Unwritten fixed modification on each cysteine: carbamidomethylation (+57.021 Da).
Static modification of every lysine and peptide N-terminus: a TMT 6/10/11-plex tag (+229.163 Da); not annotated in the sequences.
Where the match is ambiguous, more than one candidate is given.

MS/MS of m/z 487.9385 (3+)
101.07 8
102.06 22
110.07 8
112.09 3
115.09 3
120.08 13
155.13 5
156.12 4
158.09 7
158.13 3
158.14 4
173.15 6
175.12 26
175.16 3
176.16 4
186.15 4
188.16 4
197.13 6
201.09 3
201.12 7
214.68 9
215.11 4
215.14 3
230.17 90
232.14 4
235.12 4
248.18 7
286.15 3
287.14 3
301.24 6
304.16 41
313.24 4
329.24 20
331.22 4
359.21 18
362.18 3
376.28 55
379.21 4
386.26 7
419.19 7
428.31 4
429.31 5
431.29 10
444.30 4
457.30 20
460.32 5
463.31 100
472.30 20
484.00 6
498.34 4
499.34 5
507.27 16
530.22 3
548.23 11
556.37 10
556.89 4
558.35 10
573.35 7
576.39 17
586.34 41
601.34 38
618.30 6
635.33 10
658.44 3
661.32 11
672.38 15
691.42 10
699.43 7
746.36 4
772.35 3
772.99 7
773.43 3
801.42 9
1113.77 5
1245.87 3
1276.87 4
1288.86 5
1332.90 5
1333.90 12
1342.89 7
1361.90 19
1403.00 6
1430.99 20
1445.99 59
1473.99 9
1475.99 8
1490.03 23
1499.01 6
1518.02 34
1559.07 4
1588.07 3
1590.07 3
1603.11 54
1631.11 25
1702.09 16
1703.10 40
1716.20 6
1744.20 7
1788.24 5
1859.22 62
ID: VQELQQGAFGR
Posterior probability: 99%
PTMs: only the fixed ones
Elemental formula: C61[13C]4H105N18[15N]O19
Explained intensity: 24%
Bonds covered: 9 of 10
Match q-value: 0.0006
Source protein: ATP-dependent RNA helicase DDX54 (DDX54, Q8TDD1)
Organism: Homo sapiens
Neutral mass: 1460.794 Da
Assigned peaks: 175.12: y1; 232.14: y2; 379.21: y3; 507.27: y5; 635.33: y6; 329.24: b1; 457.30: b2; 586.34: b3; 699.43: b4; 158.09: y1-17; 215.11: y2-17; 362.18: y3-17; 618.30: y6-17; 746.36: y7-17; 301.24: a1; 558.35: a3; 101.07: imm Q; 102.06: imm E; 112.09: imm R-17; 120.08: imm F; 230.17: intact tag

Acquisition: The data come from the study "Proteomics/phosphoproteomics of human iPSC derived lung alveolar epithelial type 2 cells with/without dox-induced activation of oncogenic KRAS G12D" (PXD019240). Sampled organism(s): Homo sapiens. Conditions of this sample: strain: iPSC line with NKX2-1 GFP and SFTPC tdTomato reporters; material: iPSC-derived alveolar epithelial type 2 cells; genotype: doxycycline-inducible KRAS G12D in AAVS1; extract: whole proteome; tmt mix: doxycycline vs vehicle. Proteins were digested with trypsin. Tandem mass spectra were obtained on Q Exactive HF-X. Charge deconvolution was applied to those fragments whose charge was readable.